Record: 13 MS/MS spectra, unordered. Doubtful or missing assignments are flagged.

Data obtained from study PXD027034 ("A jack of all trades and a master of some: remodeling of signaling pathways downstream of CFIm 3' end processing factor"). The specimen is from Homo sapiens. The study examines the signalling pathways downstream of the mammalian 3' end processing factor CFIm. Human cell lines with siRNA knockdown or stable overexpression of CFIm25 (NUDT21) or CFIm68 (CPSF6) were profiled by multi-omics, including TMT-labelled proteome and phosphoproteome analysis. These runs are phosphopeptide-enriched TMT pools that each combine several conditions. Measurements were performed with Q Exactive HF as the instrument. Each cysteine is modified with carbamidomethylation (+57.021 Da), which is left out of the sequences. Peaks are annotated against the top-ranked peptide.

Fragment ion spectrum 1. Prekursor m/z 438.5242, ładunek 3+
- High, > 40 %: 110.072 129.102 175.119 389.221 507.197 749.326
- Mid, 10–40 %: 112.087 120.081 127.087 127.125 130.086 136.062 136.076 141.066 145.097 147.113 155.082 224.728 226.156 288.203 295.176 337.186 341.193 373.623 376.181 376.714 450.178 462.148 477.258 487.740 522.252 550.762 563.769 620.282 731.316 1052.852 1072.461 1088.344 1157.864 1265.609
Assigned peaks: 175.119 is y1; 450.178 is y3; 507.197 is y4; 620.282 is y5; 749.326 is y6; 487.740 is y8 2+; 731.316 is y6-H2O; 522.252 is y9-H3PO4 2+; 155.082 is b2-H2O; 145.097 is a2; 112.087 is imm R-NH3
Top candidate: ATS(ph)PKELGCDR (0.90); else AT(ph)SPKELGCDR (0.05)
The fragments leave the site open.
Elemental formula: C49H85N16O22PS
Calculated mass: 1312.5483 Da
Taxon: Homo sapiens
Precursor neutral mass: 1312.551 Da

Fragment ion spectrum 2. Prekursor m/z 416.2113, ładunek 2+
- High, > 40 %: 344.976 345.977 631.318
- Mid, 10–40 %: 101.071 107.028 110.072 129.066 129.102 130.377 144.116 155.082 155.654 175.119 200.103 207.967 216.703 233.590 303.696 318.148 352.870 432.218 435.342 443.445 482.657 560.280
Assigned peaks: -
Top candidate: unassigned
Precursor neutral mass: 830.408 Da

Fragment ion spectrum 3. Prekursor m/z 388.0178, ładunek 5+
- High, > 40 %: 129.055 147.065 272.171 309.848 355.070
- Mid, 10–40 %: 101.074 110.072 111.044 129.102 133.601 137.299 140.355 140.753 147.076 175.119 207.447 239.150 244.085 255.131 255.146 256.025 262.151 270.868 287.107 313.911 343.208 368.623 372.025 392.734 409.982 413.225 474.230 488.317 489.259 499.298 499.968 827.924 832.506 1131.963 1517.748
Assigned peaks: -
Top candidate: unidentified
Precursor neutral mass: 1935.053 Da

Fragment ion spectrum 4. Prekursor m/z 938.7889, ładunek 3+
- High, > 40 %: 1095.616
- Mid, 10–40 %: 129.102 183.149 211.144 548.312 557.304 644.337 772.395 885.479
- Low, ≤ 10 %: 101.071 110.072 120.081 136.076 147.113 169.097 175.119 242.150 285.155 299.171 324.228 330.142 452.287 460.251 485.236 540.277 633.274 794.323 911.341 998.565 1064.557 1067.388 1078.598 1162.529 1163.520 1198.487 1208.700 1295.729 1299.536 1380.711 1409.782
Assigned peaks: -
Top candidate: unidentified
Precursor neutral mass: 2813.345 Da

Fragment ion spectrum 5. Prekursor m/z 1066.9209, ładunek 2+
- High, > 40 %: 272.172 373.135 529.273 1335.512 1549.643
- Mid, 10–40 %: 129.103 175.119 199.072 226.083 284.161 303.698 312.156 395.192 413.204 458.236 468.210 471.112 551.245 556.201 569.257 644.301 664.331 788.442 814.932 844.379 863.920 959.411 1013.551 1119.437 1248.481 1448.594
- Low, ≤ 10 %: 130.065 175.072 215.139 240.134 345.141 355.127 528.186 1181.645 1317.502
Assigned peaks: 175.119 is y1; 272.172 is y2; 458.236 is y4; 529.273 is y5; 644.301 is y6; 844.379 is y8; 959.411 is y9; 1119.437 is y10; 1248.481 is y11; 1335.512 is y12; 1448.594 is y13; 1549.643 is y14; 175.072 is b2; 471.112 is b4; 1317.502 is y12-H2O; 373.135 is b4-H3PO4; 215.139 is int(IT)
Top candidate: SSS(ph)EITLSECDAEDAGEPR (0.80); else S(ph)SSEITLSECDAEDAGEPR (0.10); else SS(ph)SEITLSECDAEDAGEPR (0.05)
The fragments leave the site open.
Taxon: Homo sapiens
Precursor neutral mass: 2131.827 Da

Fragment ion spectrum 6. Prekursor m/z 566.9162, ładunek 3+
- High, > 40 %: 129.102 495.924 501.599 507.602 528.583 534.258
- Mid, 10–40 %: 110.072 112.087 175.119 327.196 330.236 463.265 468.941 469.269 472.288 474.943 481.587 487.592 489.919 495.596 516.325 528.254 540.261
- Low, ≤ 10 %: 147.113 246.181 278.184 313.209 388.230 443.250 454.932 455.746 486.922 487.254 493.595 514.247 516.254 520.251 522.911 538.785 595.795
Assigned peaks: -
Top candidate: not identified
Precursor neutral mass: 1697.727 Da

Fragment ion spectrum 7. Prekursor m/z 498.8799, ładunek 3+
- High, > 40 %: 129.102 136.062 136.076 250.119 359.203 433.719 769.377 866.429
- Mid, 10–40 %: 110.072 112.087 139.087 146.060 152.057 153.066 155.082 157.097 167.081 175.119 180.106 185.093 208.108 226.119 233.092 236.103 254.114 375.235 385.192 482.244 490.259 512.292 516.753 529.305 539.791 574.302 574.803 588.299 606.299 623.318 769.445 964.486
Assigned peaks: 175.119 is y1; 375.235 is y3; 512.292 is y4; 769.377 is y6; 385.192 is y6 2+; 866.429 is y7; 433.719 is y7 2+; 482.244 is y8 2+; 516.753 is y9-H3PO4 2+; 250.119 is a2; 110.072 is imm H; 112.087 is imm R-NH3; 136.076 is imm Y
Top candidate: NYSS(ph)PPPCHLSR (0.85); else NYS(ph)SPPPCHLSR (0.10); else NY(ph)SSPPPCHLSR (0.05)
The fragments leave the site open.
Elemental formula: C60H92N19O22PS
Calculated mass: 1493.6123 Da
Taxon: Homo sapiens
Precursor neutral mass: 1493.618 Da

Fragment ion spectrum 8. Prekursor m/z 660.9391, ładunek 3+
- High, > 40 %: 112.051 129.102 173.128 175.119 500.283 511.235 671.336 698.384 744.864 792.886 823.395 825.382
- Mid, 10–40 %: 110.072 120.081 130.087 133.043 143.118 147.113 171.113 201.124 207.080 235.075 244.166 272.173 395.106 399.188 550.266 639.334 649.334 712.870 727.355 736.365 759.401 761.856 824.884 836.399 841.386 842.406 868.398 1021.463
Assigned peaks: -
Top candidate: not identified
Precursor neutral mass: 1979.795 Da

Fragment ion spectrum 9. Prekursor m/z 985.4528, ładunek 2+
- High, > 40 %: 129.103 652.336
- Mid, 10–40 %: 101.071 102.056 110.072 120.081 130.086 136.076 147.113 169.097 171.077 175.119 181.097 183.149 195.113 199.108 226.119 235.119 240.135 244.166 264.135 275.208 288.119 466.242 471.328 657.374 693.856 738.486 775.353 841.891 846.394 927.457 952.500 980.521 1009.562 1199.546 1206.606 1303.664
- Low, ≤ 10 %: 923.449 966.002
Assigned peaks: -
Top candidate: no confident match
Precursor neutral mass: 1968.891 Da

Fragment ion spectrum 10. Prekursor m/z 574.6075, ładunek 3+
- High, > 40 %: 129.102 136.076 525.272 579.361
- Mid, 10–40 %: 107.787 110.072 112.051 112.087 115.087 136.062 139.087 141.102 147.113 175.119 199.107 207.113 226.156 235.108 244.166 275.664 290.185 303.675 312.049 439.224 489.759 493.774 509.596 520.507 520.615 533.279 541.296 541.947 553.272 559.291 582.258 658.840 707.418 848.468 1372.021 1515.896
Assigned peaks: -
Top candidate: no reliable match
Precursor neutral mass: 1720.801 Da

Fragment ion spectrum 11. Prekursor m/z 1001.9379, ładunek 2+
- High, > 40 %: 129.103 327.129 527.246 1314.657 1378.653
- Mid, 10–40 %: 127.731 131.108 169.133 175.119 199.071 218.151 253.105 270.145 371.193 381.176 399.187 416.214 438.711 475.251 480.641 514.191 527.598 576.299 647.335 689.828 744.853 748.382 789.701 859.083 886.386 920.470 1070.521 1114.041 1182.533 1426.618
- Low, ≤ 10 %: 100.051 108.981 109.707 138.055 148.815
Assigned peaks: 218.151 is y2; 475.251 is y4; 576.299 is y5; 647.335 is y6; 748.382 is y7; 920.470 is y9; 1182.533 is y11; 1378.653 is y13; 689.828 is y13 2+; 129.103 is y1-H2O; 1314.657 is y13-CH4SO; 744.853 is y14-H2O 2+; 270.145 is b3-H3PO4; 399.187 is b4-H3PO4; 527.246 is b5-H3PO4
Top candidate: S(ph)LSEQPVM(ox)DTATATEQAK (0.60); else SLS(ph)EQPVM(ox)DTATATEQAK (0.35)
The fragments leave the site open.
Taxon: Homo sapiens
Precursor neutral mass: 2001.861 Da

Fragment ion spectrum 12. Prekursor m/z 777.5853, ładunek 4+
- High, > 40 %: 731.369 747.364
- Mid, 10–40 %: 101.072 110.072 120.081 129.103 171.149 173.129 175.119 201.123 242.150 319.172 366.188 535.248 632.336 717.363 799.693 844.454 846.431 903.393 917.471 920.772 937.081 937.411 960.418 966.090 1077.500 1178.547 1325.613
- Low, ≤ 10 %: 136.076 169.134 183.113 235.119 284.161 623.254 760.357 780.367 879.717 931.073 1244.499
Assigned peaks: -
Top candidate: unidentified
Precursor neutral mass: 3106.312 Da

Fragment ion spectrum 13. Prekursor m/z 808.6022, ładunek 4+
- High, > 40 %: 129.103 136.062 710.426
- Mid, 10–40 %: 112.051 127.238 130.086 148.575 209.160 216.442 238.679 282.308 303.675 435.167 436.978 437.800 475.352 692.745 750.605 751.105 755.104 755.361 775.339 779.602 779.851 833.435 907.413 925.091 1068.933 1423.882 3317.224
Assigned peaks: -
Top candidate: not identified
Precursor neutral mass: 3230.380 Da